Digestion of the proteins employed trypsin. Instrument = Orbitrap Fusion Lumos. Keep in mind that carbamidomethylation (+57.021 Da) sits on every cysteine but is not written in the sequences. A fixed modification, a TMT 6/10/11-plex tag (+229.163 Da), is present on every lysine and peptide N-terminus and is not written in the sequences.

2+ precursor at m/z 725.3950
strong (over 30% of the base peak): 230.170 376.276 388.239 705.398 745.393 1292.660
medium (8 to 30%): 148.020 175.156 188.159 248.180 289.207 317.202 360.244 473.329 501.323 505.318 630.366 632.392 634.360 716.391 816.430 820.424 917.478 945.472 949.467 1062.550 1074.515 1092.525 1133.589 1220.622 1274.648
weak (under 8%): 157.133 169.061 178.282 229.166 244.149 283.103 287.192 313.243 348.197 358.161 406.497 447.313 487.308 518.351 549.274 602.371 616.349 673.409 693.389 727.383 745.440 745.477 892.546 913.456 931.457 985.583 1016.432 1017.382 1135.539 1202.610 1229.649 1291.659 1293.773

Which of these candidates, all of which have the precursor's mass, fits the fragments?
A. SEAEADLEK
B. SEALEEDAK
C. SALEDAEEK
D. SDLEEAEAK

C, i.e. SALEDAEEK.

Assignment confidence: 0.99
Assignments: whole tag = 230.170; a1 = 289.207; b1 = 317.202; int(LED) = 358.161; a2 = 360.244; y1 = 376.276; b2 = 388.239; a3 = 473.329; y2-H2O = 487.308; b3 = 501.323; y2 = 505.318; a4 = 602.371; y3-H2O = 616.349; b4 = 630.366; y3 = 634.360; y4 = 705.398; p-H2O^2+ = 716.391; b5-H2O = 727.383; b5 = 745.393; b6 = 816.430; y5 = 820.424; a7 = 917.478; y6-H2O = 931.457; b7 = 945.472; y6 = 949.467; y7 = 1062.550; b8 = 1074.515; y8 = 1133.589